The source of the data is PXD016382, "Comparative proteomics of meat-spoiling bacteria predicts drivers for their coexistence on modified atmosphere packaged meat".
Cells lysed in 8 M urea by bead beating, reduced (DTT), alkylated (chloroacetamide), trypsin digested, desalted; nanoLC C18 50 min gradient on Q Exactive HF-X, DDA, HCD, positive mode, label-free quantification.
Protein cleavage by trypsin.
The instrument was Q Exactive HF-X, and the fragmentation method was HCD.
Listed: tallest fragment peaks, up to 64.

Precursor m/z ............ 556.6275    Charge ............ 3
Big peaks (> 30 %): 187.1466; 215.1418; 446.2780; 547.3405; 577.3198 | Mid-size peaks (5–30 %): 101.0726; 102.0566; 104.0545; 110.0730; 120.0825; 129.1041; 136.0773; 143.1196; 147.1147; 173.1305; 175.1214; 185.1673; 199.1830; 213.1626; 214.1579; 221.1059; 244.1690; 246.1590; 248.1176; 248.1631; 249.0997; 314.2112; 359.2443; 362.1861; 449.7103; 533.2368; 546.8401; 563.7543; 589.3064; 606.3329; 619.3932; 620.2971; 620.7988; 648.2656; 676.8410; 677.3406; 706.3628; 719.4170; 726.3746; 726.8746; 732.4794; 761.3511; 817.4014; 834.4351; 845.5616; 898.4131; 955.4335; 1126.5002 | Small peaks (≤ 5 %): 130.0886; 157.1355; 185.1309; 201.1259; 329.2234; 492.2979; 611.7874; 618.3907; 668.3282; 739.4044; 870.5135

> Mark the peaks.
175.1214 → y1 +R
246.1590 → y2 +A
359.2443 → y3 +L
446.2780 → y4 +S
577.3198 → y5 +M
706.3628 → y6 +E
329.2234 → b3 +KVT
606.3329 → b5 +YN
719.4170 → b6 +L
817.4014 → y7-NH3
589.3064 → b5-NH3
834.4351 → p(2+)
101.0726 → immonium Q
102.0566 → immonium E
104.0545 → immonium M
136.0773 → immonium Y

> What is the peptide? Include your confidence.
KVTYNLDQEMSLAR
Estimated confidence: 0.99
Another precursor seems to contribute: TLVLIGNGHIDENDR (3+, m/z 555.96): b2 215.1418, b3 314.2112, y4 533.2368, y5 648.2656, y6 761.3511, y7 898.4131, y8 955.4335, y10 1126.5002